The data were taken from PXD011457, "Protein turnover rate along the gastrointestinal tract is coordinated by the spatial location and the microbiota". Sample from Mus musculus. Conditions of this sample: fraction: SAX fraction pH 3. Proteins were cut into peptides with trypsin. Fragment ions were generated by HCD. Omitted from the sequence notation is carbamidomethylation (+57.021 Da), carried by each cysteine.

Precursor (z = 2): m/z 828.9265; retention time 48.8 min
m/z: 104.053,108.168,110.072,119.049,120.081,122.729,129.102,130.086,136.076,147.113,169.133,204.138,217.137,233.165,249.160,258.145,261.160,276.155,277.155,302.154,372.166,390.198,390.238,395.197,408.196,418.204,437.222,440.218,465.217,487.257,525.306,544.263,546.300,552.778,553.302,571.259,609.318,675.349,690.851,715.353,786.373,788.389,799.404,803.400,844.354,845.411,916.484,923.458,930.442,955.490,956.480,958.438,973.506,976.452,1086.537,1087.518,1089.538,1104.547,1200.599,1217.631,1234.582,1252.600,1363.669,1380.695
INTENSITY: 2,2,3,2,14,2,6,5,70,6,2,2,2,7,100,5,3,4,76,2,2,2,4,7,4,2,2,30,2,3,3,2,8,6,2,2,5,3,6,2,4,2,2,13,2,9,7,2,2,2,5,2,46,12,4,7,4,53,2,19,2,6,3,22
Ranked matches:
  YIYIMGIQERNEK, probability 0.99
Formula: C74H117N19O22S | Theoretical neutral mass: 1655.8341 Da | Error: +2.6 ppm | Share of listed intensity explained: 83% | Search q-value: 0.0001 | Source protein: NAD-dependent malic enzyme, mitochondrial (Me2, Q99KE1) | Protein's organism: Mus musculus | Observed mass: 1655.838 Da
Marked peaks: y1 = 147.113 | y2 = 276.155 | y3 = 390.198 | y4 = 546.300 | y6 = 803.400 | y7 = 916.484 | y8 = 973.506 | y8(2+) = 487.257 | y9 = 1104.547 | y9(2+) = 552.778 | y10 = 1217.631 | y10(2+) = 609.318 | y11 = 1380.695 | y11(2+) = 690.851 | b2 = 277.155 | b3 = 440.218 | b4 = 553.302 | y1-H2O = 129.102 | y1-NH3 = 130.086 | y2-H2O = 258.145 | y6-NH3 = 786.373 | y8-H2O = 955.490 | y8-NH3 = 956.480 | y9-H2O = 1086.537 | y9-NH3 = 1087.518 | y9-NH3(2+) = 544.263 | y10-NH3 = 1200.599 | a2 = 249.160 | a4 = 525.306 | internal IMG = 302.154 | internal IYI = 390.238 | internal YIM = 408.196 | internal YIMG = 465.217 | imm M = 104.053 | imm Y = 136.076